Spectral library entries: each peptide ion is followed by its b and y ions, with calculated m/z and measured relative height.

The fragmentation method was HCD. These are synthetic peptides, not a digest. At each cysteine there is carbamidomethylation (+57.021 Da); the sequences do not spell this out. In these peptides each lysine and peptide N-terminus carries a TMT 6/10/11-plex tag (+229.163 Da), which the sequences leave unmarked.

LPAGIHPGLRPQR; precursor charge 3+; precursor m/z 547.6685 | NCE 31
175.119; 25 y1
343.254; 44 b1
400.230; 5 y3
409.758; 17 b6++
412.248; 24 y7++
458.284; 3 b7++
480.778; 7 y8++
537.320; 3 y9++
556.331; 2 y4
565.831; 2 y10++
568.366; 11 b4
601.349; 2 y11++
621.388; 5 b10++
649.876; 100 y12++
681.450; 36 b5
733.943; 17 b12++
818.509; 12 b6
823.490; 16 y7

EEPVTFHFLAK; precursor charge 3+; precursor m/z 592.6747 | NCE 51
359.213; 58 b1
376.276; 29 y1
447.313; 30 y2
488.255; 100 b2
560.397; 17 y3
585.308; 36 b3
684.377; 28 b4
707.465; 8 y4
785.424; 16 b5
932.493; 2 b6

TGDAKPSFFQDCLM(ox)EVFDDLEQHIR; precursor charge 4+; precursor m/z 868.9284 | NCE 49
175.119; 39 y1
288.203; 18 y2
304.163; 3 y7+++
331.218; 14 b1
388.239; 7 b2
425.262; 15 y3
466.284; 100 b5++
503.266; 92 b3
514.811; 4 b6++
553.320; 26 y4
558.327; 42 b7++
574.303; 18 b4
631.861; 45 b8++
682.363; 12 y5
705.395; 20 b9++
769.424; 12 b10++
795.447; 28 y6
826.938; 29 b11++
906.953; 3 b12++
910.474; 19 y7
931.561; 13 b5
1025.501; 10 y8
1172.569; 12 y9
1262.714; 2 b8
1271.638; 4 y10
1400.680; 2 y11

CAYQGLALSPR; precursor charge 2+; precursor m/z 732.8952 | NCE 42
175.119; 45 y1
272.172; 54 y2
359.204; 20 y3
390.201; 95 b1
461.238; 71 b2
472.288; 8 y4
543.325; 11 y5
624.301; 51 b3
656.409; 5 y6
713.430; 17 y7
752.360; 32 b4
809.381; 100 b5
841.489; 10 y8
922.465; 41 b6
993.503; 31 b7
1004.552; 12 y9
1075.589; 16 y10
1106.587; 4 b8

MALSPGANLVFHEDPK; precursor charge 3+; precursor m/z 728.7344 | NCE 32
376.276; 3 y1
427.732; 5 y5++
473.328; 19 y2
501.266; 3 y6++
545.332; 2 b3
588.355; 3 y3
632.364; 7 b4
717.398; 5 y4
729.417; 100 b5
734.403; 1 b12++
786.438; 1 b6
798.924; 1 b13++
854.457; 4 y5
856.437; 4 b14++
857.475; 3 b7
971.518; 4 b8
1001.525; 4 y6
1084.602; 2 b9
1183.671; 3 b10
1330.739; 2 b11

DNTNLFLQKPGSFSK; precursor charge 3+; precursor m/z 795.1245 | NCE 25
345.197; 7 b1
376.276; 4 y1
426.245; 3 y6++
459.240; 2 b2
463.308; 4 y2
560.288; 3 b3
604.874; 12 y7++
610.376; 3 y3
668.903; 9 y8++
674.331; 3 b4
697.408; 2 y4
725.445; 7 y9++
754.430; 3 y5
766.945; 100 b9++
787.415; 6 b5
798.979; 6 y10++
815.472; 2 b10++
843.983; 2 b11++
851.482; 49 y6
855.521; 4 y11++
887.499; 4 b12++
912.543; 3 y12++
934.483; 5 b6
961.033; 3 b13++
1004.549; 2 b14++
1020.088; 6 y14++
1047.567; 4 b7
1175.626; 3 b8
1208.740; 2 y7

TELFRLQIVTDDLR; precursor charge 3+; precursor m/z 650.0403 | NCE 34
175.119; 8 y1
288.203; 100 y2
403.230; 6 y3
438.761; 4 b5++
460.260; 2 b2
559.332; 2 b7++
573.345; 2 b3
615.874; 2 b8++
665.408; 4 b9++
718.373; 2 y6
773.446; 10 b11++
830.959; 71 b12++
831.457; 60 y7

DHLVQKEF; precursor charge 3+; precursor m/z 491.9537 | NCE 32
166.086; 3 y1
241.632; 16 b2++
298.174; 41 b3++
345.197; 8 b1
347.708; 10 b4++
411.737; 9 b5++
440.260; 1 y5++
482.256; 100 b2
590.366; 7 b6++
595.340; 34 b3
652.387; 26 y3
654.887; 2 b7++
694.409; 12 b4
780.445; 40 y4
879.514; 14 y5

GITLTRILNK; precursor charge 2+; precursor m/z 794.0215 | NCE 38
287.192; 28 b1
376.276; 100 y1
400.276; 34 b2
436.798; 9 y5++
490.319; 33 y2
501.323; 30 b3
594.387; 8 y8++
603.403; 28 y3
606.387; 19 b9++
614.407; 18 b4
715.455; 38 b5
716.487; 33 y4
871.556; 17 b6
973.636; 8 y6
1086.720; 7 y7
1187.767; 20 y8
1211.767; 18 b9

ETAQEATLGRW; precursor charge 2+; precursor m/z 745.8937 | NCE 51
205.097; 19 y1
359.213; 77 b1
361.198; 6 y2
418.220; 7 y3
460.260; 75 b2
531.304; 100 y4
632.352; 3 y5
659.356; 92 b4
703.389; 9 y6
788.399; 61 b5
832.431; 2 y7
859.436; 17 b6
960.490; 5 y8
1031.527; 3 y9
1132.575; 4 y10